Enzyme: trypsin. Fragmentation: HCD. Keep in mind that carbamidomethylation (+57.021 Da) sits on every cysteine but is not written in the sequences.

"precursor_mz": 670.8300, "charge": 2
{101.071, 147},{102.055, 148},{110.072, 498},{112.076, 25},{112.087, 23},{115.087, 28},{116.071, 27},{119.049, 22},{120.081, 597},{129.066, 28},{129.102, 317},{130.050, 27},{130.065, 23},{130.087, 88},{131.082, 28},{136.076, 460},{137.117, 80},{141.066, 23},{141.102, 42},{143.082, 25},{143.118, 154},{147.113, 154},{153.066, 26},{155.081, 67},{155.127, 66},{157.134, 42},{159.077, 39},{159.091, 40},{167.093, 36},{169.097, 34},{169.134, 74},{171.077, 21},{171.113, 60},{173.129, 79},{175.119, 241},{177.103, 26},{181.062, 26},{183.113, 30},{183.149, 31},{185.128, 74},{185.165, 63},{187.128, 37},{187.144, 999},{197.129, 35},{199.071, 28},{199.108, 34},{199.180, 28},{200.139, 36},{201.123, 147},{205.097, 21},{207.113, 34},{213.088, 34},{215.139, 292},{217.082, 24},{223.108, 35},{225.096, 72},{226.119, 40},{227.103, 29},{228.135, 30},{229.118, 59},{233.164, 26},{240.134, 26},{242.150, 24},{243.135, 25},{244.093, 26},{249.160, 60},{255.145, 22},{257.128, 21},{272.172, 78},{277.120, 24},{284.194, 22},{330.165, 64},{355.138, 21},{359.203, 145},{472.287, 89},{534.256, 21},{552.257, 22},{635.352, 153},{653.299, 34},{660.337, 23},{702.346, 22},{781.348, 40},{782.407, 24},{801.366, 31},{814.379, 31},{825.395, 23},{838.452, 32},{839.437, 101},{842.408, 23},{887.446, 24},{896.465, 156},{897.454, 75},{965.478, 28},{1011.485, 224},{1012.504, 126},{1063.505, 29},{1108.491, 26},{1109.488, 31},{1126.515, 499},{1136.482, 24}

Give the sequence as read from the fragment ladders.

For the precursor at m/z 670.8300 in charge state 2+, the neutral mass is 1339.645 Da.

y series, read from the C-terminus, starting from water plus a proton (19.018):
y1 175.119: +156.101 = R
y2 272.172: +97.053 = P
y3 359.203: +87.031 = S
y4 472.287: +113.084 = L/I
y5 635.352: +163.065 = Y
y7 839.437: +204.085 = a gap consistent with F + G
y8 896.465: +57.028 = G
y9 1011.485: +115.020 = perhaps D
y10 1126.515: +115.030 = D
How far from the last y ion to MH+? 214.14 = a gap consistent with L/I + T

The b ladder begins at 1.007 (a proton) and is read from the N-terminus:
b2 215.139: +214.132 = a gap consistent with L/I + T
b3 330.165: +115.026 = D

Together the steps give <214.132>D<115.020>G<204.085>YLSPR, with each open stretch written as its mass. Each L may be isoleucine.

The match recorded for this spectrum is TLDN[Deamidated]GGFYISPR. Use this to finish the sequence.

214.132: TL, 214.132 by calculation
115.020: N[Deamidated], 115.027 by calculation
204.085: GF, 204.090 by calculation
Whole peptide: calculated 1339.641 Da, measured 1339.645.

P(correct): 0.99
Ions assigned:
- y1, 175.119
- y2, 272.172
- y3, 359.203
- y4, 472.287
- y5, 635.352
- y7, 839.437
- y8, 896.465
- y9, 1011.485
- y10, 1126.515
- b2, 215.139
- b3, 330.165
- y2-NH3, 255.145
- y10-NH3, 1109.488
- b2-H2O, 197.129
- a2, 187.144
- internal IS-CO, 173.129
- internal GF-CO, 177.103
- internal IS-H2O, 183.113
- internal IS, 201.123
- internal GF, 205.097
- internal LD, 229.118
- immonium R-NH3, 112.087
- immonium F, 120.081
- immonium Y, 136.076